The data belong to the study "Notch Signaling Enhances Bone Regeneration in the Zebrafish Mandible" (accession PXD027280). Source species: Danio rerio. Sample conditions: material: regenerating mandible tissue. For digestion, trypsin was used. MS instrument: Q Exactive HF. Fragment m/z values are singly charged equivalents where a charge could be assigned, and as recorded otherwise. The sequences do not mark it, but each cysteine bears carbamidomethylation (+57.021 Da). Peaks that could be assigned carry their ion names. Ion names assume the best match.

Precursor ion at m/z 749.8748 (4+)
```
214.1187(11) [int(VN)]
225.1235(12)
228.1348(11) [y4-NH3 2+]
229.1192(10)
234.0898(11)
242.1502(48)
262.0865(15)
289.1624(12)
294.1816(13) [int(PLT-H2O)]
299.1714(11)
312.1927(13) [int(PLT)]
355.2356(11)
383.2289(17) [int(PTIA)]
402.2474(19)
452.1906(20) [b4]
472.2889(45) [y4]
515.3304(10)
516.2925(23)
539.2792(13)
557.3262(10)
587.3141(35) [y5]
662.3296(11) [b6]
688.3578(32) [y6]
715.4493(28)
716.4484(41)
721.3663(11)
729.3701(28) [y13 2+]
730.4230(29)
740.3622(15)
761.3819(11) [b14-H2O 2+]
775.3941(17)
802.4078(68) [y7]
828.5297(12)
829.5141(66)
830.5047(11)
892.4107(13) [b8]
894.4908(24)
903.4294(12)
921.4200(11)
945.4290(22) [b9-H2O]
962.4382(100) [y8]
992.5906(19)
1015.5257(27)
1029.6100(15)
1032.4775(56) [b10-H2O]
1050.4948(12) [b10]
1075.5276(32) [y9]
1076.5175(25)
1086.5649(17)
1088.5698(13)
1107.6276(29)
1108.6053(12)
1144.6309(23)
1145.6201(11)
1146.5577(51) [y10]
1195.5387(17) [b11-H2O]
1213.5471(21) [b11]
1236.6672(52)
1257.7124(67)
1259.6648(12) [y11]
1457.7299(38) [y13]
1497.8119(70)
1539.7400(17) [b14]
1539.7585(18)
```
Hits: {"ADHQPLTEASYVNIPTIALCNTDSPLR": "almost certain"}
Modified residues: only the fixed ones | Calculated mass: 2995.4709 Da | Explained intensity: 45% | Cleavages seen: 14 of 26 | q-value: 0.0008 | Protein's organism: Danio rerio